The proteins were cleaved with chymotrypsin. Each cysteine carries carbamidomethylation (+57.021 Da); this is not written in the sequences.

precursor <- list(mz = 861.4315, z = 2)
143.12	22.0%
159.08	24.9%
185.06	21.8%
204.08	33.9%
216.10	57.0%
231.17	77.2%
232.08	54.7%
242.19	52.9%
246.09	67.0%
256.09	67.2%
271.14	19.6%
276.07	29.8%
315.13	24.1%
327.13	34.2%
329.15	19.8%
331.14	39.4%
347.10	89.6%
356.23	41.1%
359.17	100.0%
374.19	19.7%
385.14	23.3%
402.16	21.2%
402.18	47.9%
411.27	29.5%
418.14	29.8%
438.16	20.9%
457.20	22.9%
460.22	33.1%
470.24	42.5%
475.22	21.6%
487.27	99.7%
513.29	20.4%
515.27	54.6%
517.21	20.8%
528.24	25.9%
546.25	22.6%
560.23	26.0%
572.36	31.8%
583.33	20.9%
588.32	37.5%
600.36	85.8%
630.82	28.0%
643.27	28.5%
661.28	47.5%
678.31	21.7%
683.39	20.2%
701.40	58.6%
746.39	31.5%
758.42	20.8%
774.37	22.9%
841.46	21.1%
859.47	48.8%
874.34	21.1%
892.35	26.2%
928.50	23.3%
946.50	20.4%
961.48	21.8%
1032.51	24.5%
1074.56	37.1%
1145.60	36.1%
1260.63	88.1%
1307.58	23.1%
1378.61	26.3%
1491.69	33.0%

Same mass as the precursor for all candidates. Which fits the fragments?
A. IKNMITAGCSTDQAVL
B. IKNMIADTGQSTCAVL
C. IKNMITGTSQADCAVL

Select C (IKNMITGTSQADCAVL). Per candidate, the matched b and y ions number 7 for A, 8 for B and 14 for C.

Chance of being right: 0.99
Annotated peaks: 231.17 y2; 242.19 b2; 315.13 int. QAD; 331.14 int. CAV; 347.10 int. ADC; 356.23 b3; 359.17 int. NMI; 374.19 int. KNM; 402.16 int. SQAD; 418.14 int. ADCA; 460.22 int. NMIT; 470.24 b4-17; 487.27 b4; 572.36 a5; 583.33 b5-17; 600.36 b5; 630.82 b12(2+); 683.39 b6-18; 701.40 b6; 758.42 b7; 841.46 b8-18; 859.47 b8; 928.50 b9-18; 946.50 b9; 1074.56 b10; 1145.60 b11; 1260.63 b12; 1491.69 b14